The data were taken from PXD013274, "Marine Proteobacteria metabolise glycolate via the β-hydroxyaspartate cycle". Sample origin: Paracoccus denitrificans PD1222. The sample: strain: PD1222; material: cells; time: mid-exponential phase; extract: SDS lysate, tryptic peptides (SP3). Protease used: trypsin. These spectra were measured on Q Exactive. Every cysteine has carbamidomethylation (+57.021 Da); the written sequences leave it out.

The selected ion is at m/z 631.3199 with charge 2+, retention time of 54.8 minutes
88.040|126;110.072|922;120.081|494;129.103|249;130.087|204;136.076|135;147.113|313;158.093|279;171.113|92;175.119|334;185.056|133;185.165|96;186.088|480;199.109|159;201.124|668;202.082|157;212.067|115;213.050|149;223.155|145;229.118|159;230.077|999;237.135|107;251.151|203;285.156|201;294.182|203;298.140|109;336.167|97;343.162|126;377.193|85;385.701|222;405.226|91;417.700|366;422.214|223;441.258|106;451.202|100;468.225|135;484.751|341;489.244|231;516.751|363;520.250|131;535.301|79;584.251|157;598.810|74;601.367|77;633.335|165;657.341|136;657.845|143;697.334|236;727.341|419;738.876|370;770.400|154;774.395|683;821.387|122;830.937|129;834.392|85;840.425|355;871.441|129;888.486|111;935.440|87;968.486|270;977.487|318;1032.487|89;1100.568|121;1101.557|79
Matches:
  NAVHLGGGDFFK, 0.99
Modified residues: none
Elemental formula: C58H84N16O16
Theoretical neutral mass: 1260.6251 Da
Precursor mass error: +0.1 ppm
Matched intensity: 43%
Organism: Paracoccus denitrificans
Peaks accounted for: 88.04 [immonium D] | 110.07 [immonium H] | 120.08 [immonium F] | 129.10 [y1-H2O] | 130.09 [y1-NH3] | 147.11 [y1] | 158.09 [a2] | 186.09 [b2] | 230.08 [GGD internal] | 285.16 [b3] | 294.18 [y2] | 422.21 [b4] | 489.24 [y9++] | 535.30 [b5] | 727.34 [y7] | 821.39 [b9] | 840.43 [y8] | 977.49 [y9]
Likely interfering peptide: DLPTHIDFM[+15.9949]R (2+), giving 175.12 [y1] | 229.12 [b2] | 584.25 [y4] | 697.33 [y5] | 834.39 [y6] | 935.44 [y7]